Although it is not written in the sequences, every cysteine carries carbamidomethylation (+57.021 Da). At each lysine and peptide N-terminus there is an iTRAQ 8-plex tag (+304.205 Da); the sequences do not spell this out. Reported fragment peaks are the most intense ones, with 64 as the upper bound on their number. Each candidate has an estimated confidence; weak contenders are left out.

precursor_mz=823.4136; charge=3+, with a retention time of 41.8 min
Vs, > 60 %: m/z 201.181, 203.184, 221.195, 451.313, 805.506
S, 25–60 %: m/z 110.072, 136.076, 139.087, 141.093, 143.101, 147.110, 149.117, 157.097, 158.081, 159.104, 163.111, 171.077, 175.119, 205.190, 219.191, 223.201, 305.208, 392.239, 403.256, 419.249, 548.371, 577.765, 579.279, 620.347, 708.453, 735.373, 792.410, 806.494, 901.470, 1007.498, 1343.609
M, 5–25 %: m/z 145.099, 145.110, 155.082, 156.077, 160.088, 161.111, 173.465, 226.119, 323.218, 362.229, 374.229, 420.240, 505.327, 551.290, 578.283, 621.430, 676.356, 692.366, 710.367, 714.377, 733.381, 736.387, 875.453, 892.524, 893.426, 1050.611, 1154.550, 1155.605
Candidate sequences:
#1 SIDDGTNM(ox)TYGTSPSGLK	99%
Elemental formula: C90[13C]14H170N26[15N]2O38S; Calculated monoisotopic mass: 2467.2362 Da; Precursor mass error: -7.0 ppm; Share of listed intensity explained: 28%; Measured neutral mass: 2467.219 Da; Peptide ends: one end was not made by the enzyme
Annotated peaks: y1 (451.313); y5 (805.506); Imm-Y (136.076); b7 (1007.498); b3 (620.347); b4 (735.373); b1 (392.239); y4 (708.453); y5 2+ (403.256); b5 (792.410); y3 (621.430); b2 (505.327); b6-H2O (875.453); y8 (1050.611); y6 (892.524); b8 (1154.550)

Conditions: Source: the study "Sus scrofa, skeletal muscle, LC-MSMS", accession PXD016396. Material from Sus scrofa domesticus was analysed. Conditions of this sample: run type: fraction series; strain: Duroc x Landrace x Large White crossbred; material: longissimus dorsi skeletal muscle; multiplexed diets: control (1.31% lysine), lysine deficiency (0.83% lysine), lysine rescue, pooled reference; fraction: 12. Peptides were generated by digestion with trypsin. Note that the data were acquired on Orbitrap Fusion with HCD fragmentation.